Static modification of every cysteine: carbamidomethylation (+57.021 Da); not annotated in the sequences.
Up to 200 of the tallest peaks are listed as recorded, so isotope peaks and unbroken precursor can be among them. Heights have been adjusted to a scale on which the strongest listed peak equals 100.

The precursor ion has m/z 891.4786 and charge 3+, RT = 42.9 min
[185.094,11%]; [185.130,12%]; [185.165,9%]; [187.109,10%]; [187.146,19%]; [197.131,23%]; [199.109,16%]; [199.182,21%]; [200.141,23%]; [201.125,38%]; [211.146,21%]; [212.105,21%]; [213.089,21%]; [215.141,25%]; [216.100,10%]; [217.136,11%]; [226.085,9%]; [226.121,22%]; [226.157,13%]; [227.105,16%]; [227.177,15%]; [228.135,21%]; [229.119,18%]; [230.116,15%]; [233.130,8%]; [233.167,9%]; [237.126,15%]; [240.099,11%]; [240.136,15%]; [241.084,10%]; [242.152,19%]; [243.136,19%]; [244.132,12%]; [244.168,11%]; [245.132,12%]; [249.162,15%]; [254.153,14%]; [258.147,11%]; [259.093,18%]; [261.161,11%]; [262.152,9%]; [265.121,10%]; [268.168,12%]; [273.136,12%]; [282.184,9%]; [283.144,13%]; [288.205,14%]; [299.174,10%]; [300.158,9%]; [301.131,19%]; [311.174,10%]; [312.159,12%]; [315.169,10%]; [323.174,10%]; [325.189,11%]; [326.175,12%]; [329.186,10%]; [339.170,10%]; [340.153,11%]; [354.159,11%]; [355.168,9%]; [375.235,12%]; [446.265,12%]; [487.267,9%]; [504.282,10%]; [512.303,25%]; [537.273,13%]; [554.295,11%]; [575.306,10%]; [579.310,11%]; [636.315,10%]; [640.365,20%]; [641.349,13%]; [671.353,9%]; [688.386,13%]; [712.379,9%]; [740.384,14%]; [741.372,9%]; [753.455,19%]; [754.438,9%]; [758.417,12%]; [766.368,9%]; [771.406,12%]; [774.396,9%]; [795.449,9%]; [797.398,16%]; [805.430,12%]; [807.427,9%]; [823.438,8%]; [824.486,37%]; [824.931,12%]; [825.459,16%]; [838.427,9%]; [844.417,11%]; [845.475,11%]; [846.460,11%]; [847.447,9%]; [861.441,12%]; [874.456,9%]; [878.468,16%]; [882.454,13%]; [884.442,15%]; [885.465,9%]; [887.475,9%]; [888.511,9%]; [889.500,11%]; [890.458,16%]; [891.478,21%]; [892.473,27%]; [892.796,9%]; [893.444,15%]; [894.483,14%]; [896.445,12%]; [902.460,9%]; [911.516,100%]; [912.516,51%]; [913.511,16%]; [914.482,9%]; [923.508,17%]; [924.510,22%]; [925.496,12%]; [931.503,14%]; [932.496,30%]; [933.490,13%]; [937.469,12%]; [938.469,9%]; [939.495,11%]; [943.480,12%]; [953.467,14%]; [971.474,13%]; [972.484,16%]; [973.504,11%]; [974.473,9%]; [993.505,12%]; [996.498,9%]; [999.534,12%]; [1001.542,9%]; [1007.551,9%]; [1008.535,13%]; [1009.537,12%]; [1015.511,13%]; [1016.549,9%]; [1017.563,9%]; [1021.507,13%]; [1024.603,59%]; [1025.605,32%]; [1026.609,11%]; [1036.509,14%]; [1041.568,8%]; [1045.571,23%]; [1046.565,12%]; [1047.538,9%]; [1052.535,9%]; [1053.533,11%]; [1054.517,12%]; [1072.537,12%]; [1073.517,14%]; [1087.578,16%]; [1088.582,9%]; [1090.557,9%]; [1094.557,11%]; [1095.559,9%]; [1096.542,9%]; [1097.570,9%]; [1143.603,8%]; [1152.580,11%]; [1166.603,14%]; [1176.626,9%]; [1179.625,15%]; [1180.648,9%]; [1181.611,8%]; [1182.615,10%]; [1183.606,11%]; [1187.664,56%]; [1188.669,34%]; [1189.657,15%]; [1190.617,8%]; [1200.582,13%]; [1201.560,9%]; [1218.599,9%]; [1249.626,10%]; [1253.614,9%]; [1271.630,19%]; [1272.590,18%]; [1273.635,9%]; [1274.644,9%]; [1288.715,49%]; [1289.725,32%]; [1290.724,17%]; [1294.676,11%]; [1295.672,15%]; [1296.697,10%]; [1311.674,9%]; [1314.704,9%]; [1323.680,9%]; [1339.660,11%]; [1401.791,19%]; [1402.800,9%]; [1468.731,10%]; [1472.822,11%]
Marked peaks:
y2 +IR 288.205
y3 +S 375.235
y4 +H 512.303
y5 +Q 640.365
y6 +L 753.455
y7 +A 824.486
y8 +S 911.516
y9 +L 1024.603
y10 +Y 1187.664
y11 +T 1288.715
y12 +L 1401.791
y13 +A 1472.822
y21²⁺ 1166.603
b2 +KP 226.157
b5 +DVN 554.295
b6 +W 740.384
b7 +G 797.398
b8 +S 884.442
b9 +S 971.474
b11 +TQ 1200.582
b12 +A 1271.630
b12²⁺ 636.315
y8-NH3 894.483
y9-NH3²⁺ 504.282
b3-H2O 323.174
b5-NH3 537.273
b9-H2O 953.467
b10-H2O 1054.517
b12-H2O 1253.614
b14-NH3 1468.731
b19-NH3²⁺ 1008.535
b20-NH3²⁺ 1072.537
a9 943.480
p-H2O³⁺ 885.465
p³⁺ 891.478
int. PDV 312.159
y8+i 912.516
y9+i 1025.605
y9+2i 1026.609
y10+i 1188.669
y11+i 1289.725
y11+2i 1290.724
y12+i 1402.800
Proposed sequence: KPDVNWGSSTQALTYLSALQHSIR
Confidence: 99%
PTMs: none; Theoretical neutral mass: 2671.3718 Da; Explained intensity: 32%; Backbone bonds with an ion: 19 of 23; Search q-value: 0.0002

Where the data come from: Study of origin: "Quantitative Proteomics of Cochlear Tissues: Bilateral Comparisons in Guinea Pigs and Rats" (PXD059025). Organisms in this study: Rattus norvegicus and Cavia porcellus. The sample: run type: fraction series; material: cochlea (whole tissue); health: healthy; extract: SDS-PAGE in-gel trypsin digest; fraction: gel slice 2. The peptides come from proteins digested with trypsin. Instrument: Q Exactive, HCD.